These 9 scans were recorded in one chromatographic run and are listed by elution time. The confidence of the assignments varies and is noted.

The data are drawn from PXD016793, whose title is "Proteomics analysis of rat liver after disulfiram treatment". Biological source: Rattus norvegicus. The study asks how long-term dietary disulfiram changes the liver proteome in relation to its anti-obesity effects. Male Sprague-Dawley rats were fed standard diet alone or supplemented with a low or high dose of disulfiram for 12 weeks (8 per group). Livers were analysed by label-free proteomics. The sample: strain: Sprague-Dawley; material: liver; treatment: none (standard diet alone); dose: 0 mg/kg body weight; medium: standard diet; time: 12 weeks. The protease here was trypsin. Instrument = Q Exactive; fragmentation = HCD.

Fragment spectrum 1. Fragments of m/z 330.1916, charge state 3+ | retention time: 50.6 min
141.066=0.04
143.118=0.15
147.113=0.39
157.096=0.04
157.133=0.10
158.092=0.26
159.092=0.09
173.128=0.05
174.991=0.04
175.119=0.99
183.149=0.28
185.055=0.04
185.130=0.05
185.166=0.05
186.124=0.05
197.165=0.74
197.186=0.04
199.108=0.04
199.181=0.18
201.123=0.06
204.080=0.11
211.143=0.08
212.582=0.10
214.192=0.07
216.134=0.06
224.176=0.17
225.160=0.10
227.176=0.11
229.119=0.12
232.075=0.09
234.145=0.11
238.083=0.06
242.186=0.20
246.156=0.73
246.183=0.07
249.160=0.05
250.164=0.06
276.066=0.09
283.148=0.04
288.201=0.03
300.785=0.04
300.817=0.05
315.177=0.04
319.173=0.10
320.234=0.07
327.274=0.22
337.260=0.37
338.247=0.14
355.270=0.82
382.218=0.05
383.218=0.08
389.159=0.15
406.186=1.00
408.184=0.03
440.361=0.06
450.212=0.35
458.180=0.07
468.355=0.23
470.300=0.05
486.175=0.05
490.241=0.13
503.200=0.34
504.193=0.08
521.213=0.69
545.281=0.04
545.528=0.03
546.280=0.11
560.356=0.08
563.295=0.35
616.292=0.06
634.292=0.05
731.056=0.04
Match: KLILDC(+57.02)AR
ID confidence: almost certain
Runners-up: none
Identified fragments:
y1-17: 158.092
y1: 175.119
int. LI-28: 199.181
int. LD-28: 201.123
int. C(+57.02)A-28: 204.080
a2: 214.192
b2-18: 224.176
b2-17: 225.160
int. LI: 227.176
int. LD: 229.119
int. C(+57.02)A: 232.075
b2: 242.186
y2: 246.156
int. DC(+57.02): 276.066
a3: 327.274
b3-18: 337.260
b3-17: 338.247
b3: 355.270
y3-17: 389.159
y3: 406.186
a4: 440.361
b4: 468.355
y4-18: 503.200
y4: 521.213
y5-18: 616.292
y5: 634.292

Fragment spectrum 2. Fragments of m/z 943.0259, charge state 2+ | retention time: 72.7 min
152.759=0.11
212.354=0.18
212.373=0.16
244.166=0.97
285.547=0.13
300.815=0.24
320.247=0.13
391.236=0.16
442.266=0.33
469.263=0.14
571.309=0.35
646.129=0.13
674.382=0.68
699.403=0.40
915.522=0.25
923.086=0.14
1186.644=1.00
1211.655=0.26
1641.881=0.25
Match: ALKEEKPTQSVPVSFPK
ID confidence: highly likely
Runners-up: none
Identified fragments:
y2: 244.166
y3: 391.236
b4: 442.266
b5: 571.309
y6: 674.382
b6: 699.403
y11: 1186.644
b11: 1211.655
b15: 1641.881

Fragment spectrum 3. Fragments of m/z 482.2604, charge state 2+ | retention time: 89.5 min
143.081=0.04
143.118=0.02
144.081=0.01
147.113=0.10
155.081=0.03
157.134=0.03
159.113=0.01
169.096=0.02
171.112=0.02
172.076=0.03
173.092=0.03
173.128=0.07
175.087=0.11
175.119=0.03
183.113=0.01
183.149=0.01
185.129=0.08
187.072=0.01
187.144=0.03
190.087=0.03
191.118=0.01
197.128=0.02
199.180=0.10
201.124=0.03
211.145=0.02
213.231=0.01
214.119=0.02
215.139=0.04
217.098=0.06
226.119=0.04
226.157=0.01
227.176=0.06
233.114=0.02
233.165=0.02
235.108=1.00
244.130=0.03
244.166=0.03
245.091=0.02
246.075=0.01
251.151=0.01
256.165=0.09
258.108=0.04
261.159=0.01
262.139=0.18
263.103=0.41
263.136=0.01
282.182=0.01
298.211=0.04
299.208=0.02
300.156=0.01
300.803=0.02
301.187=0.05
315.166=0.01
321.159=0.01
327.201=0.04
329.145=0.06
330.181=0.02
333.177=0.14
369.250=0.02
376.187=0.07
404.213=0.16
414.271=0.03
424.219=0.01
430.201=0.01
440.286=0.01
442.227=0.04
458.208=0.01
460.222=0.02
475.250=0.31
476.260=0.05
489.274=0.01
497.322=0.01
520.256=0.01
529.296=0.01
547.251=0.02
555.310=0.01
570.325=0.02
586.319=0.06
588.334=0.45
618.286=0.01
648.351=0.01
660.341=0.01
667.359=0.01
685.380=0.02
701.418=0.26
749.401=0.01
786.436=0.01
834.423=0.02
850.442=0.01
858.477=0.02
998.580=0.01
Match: DFILAAADK
ID confidence: almost certain
Runners-up: none
Identified fragments:
int. AA: 143.081
y1: 147.113
int. LA-28: 157.134
int. LA: 185.129
int. AD: 187.072
int. IL-28: 199.180
int. AAA: 214.119
int. IL: 227.176
int. FI-28: 233.165
a2: 235.108
y2-18: 244.130
b2-18: 245.091
int. LAA: 256.165
int. AAD: 258.108
int. FI: 261.159
y2: 262.139
b2: 263.103
int. ILA: 298.211
y3-18: 315.166
int. LAAA: 327.201
int. AAAD: 329.145
y3: 333.177
int. ILAA: 369.250
b3: 376.187
y4: 404.213
y5: 475.250
b4: 489.274
y6-18: 570.325
y6: 588.334
y7: 701.418

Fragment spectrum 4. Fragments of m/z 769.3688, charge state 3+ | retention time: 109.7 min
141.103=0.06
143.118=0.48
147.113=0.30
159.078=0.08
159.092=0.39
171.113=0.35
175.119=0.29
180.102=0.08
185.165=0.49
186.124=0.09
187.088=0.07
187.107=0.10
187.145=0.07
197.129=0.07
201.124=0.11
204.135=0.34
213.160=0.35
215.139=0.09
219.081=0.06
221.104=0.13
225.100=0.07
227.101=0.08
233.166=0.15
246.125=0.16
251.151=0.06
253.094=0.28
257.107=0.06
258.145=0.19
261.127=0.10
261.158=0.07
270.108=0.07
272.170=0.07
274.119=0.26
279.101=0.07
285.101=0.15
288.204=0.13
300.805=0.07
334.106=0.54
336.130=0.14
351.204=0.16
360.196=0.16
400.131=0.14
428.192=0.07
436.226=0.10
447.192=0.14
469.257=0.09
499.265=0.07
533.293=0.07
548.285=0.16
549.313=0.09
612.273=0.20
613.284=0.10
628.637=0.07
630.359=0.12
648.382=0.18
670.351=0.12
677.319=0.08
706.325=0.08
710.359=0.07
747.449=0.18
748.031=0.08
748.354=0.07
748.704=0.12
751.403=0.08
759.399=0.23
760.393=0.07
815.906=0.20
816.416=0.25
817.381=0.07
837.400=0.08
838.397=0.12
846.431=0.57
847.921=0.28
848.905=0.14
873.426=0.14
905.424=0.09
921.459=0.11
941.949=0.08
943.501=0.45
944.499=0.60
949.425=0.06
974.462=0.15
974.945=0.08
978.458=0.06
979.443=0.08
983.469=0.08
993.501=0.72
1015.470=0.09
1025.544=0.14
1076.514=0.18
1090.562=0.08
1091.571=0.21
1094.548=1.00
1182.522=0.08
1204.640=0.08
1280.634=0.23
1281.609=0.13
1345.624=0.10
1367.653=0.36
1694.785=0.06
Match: VIM(+15.99)HDPFAM(+15.99)RPFFGYNFGK
ID confidence: highly likely
Runners-up: none
Identified fragments:
y1: 147.113
a2: 185.165
y2-18: 186.124
y2-17: 187.107
y2: 204.135
b2: 213.160
y3: 351.204
b3: 360.196
b5-64: 548.285
b5: 612.273
parent-64^3: 748.031
y14-64^2: 815.906
b7-18: 838.397
y14^2: 847.921
y15-64^2: 873.426
y15^2: 905.424
b16^2: 978.458
y9: 1076.514
y14: 1694.785
Likely interfering peptide: DAM(+15.99)LFPSFIHSQK (2+), giving b3 334.106, b4 447.192, y4 499.265, y8 943.501, y9 1090.562

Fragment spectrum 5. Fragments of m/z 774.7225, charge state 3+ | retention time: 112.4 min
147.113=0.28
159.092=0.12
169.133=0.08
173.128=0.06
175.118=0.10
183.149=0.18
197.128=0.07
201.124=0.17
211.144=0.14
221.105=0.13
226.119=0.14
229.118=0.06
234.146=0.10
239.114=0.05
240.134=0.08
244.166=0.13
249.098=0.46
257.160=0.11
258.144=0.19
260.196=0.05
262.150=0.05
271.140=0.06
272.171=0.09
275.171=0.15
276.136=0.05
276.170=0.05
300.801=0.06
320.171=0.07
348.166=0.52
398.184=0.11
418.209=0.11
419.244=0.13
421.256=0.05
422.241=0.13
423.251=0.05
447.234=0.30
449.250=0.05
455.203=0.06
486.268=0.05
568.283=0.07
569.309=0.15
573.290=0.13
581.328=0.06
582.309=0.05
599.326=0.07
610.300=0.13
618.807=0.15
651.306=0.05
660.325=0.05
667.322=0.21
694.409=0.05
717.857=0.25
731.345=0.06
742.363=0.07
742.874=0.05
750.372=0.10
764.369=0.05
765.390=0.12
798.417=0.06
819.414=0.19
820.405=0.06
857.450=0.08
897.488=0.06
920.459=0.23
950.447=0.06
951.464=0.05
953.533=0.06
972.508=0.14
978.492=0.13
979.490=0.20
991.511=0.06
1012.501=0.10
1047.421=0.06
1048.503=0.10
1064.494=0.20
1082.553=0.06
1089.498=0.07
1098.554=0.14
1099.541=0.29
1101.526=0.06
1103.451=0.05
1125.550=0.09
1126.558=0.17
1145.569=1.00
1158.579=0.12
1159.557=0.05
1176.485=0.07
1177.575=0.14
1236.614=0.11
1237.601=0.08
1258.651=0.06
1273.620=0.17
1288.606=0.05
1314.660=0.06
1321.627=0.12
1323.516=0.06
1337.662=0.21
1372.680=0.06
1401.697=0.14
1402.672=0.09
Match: (-17.03)-QHVVYGPWNLPQTGYSHLSR
ID confidence: almost certain
Runners-up: none
Identified fragments:
immonium W: 159.092
y1: 175.118
a2: 221.105
b2: 249.098
y2: 262.150
a3: 320.171
b3: 348.166
int. PWN: 398.184
b4: 447.234
int. GPWN: 455.203
y10^2: 573.290
y5: 599.326
b5: 610.300
b6: 667.322
b7: 764.369
y7: 819.414
y8: 920.459
b8: 950.447
y17-17^2: 979.490
y9: 1048.503
b9: 1064.494
y10: 1145.569
b10-18: 1159.557
b10: 1177.575
y11: 1258.651
y12: 1372.680
b12: 1402.672
Likely interfering peptide: LPTHSDVLDFFQK (2+), giving y1 147.113, b2 211.144, y2 275.171, y3 422.241, b4 449.250, y4 569.309, b6 651.306, b7 750.372, b9 978.492, b10 1125.550

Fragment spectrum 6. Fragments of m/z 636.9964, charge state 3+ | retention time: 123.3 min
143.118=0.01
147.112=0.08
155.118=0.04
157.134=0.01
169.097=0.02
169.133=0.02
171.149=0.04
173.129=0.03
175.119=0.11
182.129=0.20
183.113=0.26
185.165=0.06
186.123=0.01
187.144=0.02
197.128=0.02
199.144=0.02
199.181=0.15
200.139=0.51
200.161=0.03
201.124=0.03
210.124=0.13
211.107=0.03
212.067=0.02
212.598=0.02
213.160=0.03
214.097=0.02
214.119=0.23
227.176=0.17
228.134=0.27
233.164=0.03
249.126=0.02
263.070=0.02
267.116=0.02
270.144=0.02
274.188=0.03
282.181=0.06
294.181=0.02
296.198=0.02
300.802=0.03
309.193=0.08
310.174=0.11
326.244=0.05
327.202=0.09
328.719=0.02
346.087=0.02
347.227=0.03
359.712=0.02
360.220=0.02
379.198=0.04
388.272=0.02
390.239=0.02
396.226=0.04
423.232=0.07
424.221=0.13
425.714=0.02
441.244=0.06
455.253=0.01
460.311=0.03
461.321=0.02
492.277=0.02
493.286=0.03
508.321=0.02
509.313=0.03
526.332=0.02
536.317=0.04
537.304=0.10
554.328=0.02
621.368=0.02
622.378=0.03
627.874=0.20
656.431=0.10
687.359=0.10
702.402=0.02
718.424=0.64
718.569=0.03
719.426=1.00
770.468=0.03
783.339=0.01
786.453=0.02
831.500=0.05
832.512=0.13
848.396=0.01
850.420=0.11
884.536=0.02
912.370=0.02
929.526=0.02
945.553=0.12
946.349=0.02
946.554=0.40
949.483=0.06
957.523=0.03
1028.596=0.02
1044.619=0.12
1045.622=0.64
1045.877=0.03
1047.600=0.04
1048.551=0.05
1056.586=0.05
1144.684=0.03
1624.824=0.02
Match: ILYMM(+15.99)DEINNPVLTVK
ID confidence: about even
Runners-up: ILYM(+15.99)MDEINNPVLTVK [about even]
The peaks do not settle the modification site.
Identified fragments (best match):
y1: 147.112
a2: 199.181
b2: 227.176
y6^2: 328.719
y3: 347.227
b3: 390.239
y4: 460.311
y6: 656.431
y7: 770.468
b6: 783.339
b7: 912.370
Likely interfering peptide: QVVNIPSFIVR (2+), giving y1 175.119, b2 228.134, y2 274.188, b3 327.202, b4 441.244, b5 554.328, y5 621.368, y6 718.424, y7 831.500, y8 945.553, y9 1044.619

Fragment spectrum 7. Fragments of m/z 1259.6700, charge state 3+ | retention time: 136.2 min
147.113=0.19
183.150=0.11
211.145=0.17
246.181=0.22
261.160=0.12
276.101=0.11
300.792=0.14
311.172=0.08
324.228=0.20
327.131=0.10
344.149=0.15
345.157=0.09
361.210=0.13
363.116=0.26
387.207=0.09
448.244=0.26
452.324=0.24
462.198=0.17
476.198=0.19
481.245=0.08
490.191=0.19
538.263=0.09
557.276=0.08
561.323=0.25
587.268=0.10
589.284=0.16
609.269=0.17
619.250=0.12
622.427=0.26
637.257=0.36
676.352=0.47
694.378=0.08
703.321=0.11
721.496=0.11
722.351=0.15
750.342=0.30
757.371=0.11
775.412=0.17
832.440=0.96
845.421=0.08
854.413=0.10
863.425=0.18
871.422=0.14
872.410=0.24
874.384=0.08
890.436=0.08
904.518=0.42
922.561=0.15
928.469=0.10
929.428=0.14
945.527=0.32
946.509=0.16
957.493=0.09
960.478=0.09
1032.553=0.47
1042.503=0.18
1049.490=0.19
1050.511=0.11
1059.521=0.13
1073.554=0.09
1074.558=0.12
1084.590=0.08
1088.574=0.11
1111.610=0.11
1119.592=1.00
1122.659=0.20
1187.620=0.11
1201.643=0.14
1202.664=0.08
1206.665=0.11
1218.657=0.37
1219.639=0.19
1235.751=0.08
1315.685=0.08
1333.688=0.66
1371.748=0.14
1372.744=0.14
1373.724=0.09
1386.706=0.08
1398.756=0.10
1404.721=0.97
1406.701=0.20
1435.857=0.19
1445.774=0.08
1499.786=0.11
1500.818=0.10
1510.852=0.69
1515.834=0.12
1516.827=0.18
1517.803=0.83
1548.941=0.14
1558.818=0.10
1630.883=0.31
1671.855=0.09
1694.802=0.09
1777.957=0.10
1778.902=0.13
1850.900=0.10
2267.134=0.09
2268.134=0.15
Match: MAC(+57.02)LLNSVGLKPIIPDGGYFIIADVSSLGVDLSDVK
ID confidence: almost certain
Runners-up: none
Identified fragments:
y1: 147.113
int. PI-28: 183.150
int. PI: 211.145
y2: 246.181
int. FI: 261.160
int. PII: 324.228
int. PDGG: 327.131
int. AC(+57.02)L: 345.157
y3: 361.210
b3: 363.116
int. C(+57.02)LL: 387.207
y4: 448.244
int. LKPI: 452.324
b4: 476.198
int. GYFI: 481.245
int. PDGGY: 490.191
y5: 561.323
b5: 589.284
int. PDGGYF: 637.257
y6: 676.352
b6: 703.321
y7: 775.412
y8: 832.440
b8-18: 871.422
b8-17: 872.410
b9-17: 929.428
y9: 945.527
y10: 1032.553
b10-17: 1042.503
b10: 1059.521
y11: 1119.592
b11: 1187.620
y12-17: 1201.643
y12: 1218.657
y13-18: 1315.685
y13: 1333.688
y14-18: 1386.706
y14: 1404.721
y15-18: 1499.786
b14: 1510.852
y15: 1517.803
y16: 1630.883
y17: 1777.957
y22: 2267.134
y22 13C: 2268.134

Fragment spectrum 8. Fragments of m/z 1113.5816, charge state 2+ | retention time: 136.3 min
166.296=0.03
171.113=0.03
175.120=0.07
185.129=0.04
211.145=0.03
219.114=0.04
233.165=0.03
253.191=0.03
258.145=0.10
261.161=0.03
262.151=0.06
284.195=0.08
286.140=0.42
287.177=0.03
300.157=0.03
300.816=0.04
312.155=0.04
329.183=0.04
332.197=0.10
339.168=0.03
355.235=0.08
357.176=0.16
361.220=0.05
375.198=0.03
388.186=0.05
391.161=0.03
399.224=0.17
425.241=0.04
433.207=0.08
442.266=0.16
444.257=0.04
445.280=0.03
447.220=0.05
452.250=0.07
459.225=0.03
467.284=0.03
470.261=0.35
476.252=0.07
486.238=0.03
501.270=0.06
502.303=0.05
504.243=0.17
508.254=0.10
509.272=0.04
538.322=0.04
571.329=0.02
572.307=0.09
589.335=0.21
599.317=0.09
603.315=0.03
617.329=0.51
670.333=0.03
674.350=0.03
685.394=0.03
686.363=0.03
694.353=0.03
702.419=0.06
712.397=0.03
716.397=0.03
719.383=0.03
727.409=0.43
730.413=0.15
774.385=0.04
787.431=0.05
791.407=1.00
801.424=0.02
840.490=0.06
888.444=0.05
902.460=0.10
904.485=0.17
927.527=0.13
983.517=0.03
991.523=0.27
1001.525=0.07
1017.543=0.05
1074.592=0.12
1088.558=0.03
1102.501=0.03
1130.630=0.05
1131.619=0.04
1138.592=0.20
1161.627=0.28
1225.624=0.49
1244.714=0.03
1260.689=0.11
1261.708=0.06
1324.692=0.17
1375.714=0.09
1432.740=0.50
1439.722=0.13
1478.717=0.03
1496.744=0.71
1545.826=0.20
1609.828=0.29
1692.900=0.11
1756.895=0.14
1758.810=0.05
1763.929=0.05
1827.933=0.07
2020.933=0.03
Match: DGILAFIGDVSFSIPSVM(+15.99)VSR
ID confidence: almost certain
Runners-up: none
Identified fragments:
int. GI: 171.113
y1: 175.120
int. LA: 185.129
int. IP: 211.145
int. AF: 219.114
int. FI-28: 233.165
a3: 258.145
int. FI: 261.161
y2: 262.151
int. GIL: 284.195
b3: 286.140
int. LAF: 332.197
int. GILA: 355.235
y3: 361.220
b4: 399.224
int. FIGD: 433.207
a5: 442.266
y4-64: 444.257
int. ILAF: 445.280
b5-18: 452.250
b5: 470.261
y4: 508.254
a6: 589.335
b6-18: 599.317
b6: 617.329
y6: 694.353
a7: 702.419
b7-18: 712.397
y7-64: 727.409
b7: 730.413
y7-17: 774.385
b8: 787.431
y7: 791.407
y8-64: 840.490
b9: 902.460
y8: 904.485
y9-64: 927.527
b10-18: 983.517
y9: 991.523
b10: 1001.525
y10-64: 1074.592
b11: 1088.558
y10: 1138.592
y11-64: 1161.627
y11: 1225.624
y12-64: 1260.689
y12: 1324.692
y13-64: 1375.714
y14-64: 1432.740
y13: 1439.722
y14-18: 1478.717
y14: 1496.744
y15-64: 1545.826
y15: 1609.828
y16-64: 1692.900
y16: 1756.895
y17-64: 1763.929
y17: 1827.933

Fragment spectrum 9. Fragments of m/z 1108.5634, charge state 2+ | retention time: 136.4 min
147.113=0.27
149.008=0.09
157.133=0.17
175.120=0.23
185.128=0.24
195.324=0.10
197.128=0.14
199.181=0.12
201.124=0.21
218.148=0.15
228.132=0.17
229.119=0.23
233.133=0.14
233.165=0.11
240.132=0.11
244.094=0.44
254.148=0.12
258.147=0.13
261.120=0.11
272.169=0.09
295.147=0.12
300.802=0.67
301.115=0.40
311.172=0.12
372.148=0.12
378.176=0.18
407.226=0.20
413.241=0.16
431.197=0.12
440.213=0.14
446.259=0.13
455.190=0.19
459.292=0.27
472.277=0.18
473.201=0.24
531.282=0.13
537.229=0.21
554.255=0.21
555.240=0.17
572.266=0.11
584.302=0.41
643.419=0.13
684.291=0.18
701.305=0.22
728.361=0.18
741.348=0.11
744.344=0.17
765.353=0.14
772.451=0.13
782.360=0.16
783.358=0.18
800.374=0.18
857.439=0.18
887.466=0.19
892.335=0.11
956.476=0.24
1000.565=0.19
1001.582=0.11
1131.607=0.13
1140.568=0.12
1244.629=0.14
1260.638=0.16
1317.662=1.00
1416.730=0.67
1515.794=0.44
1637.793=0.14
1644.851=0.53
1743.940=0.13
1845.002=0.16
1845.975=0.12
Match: NEGATVEVVGEMLDEAIQLAK
ID confidence: almost certain
Runners-up: none
Identified fragments:
y1: 147.113
int. AI-28: 157.133
int. AI: 185.128
y2-17: 201.124
y2: 218.148
int. VE: 229.119
b2: 244.094
b3: 301.115
b4: 372.148
int. GEML: 431.197
b5-18: 455.190
y4: 459.292
b5: 473.201
b6-18: 554.255
b6-17: 555.240
b6: 572.266
y6: 643.419
b7-17: 684.291
b7: 701.305
y7: 772.451
b8-18: 782.360
b8-17: 783.358
b8: 800.374
y8: 887.466
b10: 956.476
y9: 1000.565
y10: 1131.607
y11: 1260.638
y12: 1317.662
y13: 1416.730
y14: 1515.794
y15: 1644.851
y16: 1743.940
y17: 1845.002